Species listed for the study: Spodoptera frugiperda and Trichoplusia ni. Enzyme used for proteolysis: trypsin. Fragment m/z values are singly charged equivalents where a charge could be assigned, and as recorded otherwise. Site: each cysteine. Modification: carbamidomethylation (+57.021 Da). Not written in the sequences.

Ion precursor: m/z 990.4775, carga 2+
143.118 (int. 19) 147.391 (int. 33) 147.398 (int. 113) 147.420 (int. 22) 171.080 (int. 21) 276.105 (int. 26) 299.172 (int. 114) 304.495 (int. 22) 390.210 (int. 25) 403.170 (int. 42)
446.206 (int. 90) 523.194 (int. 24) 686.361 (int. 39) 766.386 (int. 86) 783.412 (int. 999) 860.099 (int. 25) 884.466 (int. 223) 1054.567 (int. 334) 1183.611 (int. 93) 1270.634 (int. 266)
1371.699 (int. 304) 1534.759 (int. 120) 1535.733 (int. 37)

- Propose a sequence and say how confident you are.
  * AVQM[+15.9949]YTSEGLTPPAGAGASR, almost certain

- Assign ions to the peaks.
  143.12 → a2
299.17 → b3
390.21 → y4
446.21 → b4
686.36 → y8
766.39 → y9-NH3
783.41 → y9
884.47 → y10
1054.57 → y12
1183.61 → y13
1270.63 → y14
1371.70 → y15
1534.76 → y16

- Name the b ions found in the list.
  b3 and b4.

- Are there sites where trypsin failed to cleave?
  No, none.

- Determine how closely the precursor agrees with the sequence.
  Theoretical m/z = 990.4782, thus error = -0.7 ppm.